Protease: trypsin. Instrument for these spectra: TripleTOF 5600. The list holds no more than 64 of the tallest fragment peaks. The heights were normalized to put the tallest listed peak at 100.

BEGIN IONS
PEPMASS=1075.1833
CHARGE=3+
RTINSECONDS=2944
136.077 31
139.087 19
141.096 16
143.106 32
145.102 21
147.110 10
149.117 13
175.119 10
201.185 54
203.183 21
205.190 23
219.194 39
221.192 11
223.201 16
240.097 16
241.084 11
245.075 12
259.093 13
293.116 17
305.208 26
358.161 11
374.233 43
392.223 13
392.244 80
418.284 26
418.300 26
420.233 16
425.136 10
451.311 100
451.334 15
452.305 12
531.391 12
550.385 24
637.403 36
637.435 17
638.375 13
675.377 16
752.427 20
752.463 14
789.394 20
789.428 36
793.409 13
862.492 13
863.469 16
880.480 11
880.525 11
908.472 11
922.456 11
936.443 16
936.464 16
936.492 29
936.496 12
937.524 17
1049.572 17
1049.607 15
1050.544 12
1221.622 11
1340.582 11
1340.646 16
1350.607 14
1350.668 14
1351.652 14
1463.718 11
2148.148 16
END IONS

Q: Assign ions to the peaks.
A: 550.385 = y2 | 1340.646 = y9 | 392.244 = b1 | 675.377 = b3 | 789.428 = b4 | 936.492 = b5 | 1049.572 = b6 | 1221.622 = b8 | 1350.668 = b9 | 862.492 = y5-H2O | 863.469 = y5-NH3 | 358.161 = int(DEL) | 136.077 = Y immonium

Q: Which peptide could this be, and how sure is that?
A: [+304.2054]-SPWNFLGDELYEQSDEEQDSVK[+304.2054] (prob. 0.99)

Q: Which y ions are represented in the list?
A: y2 and y9.

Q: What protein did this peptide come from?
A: CLPTM1 regulator of GABA type A receptor forward trafficking (CLPTM1, A0ABI7Y3C9), residues 325 to 346.

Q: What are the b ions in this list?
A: b1, b3, b4, b5, b6, b8 and b9.